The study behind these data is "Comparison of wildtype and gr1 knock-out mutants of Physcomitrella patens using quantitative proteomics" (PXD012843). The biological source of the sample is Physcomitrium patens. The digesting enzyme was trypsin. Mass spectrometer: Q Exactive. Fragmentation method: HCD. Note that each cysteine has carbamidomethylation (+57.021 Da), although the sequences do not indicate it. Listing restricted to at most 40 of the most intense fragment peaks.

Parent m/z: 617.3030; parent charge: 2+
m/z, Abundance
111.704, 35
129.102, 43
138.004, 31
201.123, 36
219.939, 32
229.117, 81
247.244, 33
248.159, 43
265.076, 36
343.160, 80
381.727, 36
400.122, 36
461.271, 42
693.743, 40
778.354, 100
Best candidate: LDNISDDNVTK
Estimated probability: 99%
Modified residues: none
Monoisotopic mass: 1232.5885 Da
Mass error: +2.4 ppm
Explained intensity: 60%
Bonds covered: 5 of 10
Organism: Physcomitrium patens
Observed mass: 1232.591 Da
Order taken from the database: L1-D2, S5-D7, N8-V9, T10-K11
Fragment ions: 248.159 y2, 461.271 y4, 778.354 y7, 229.117 b2, 343.160 b3, 129.102 y1-H2O, 201.123 a2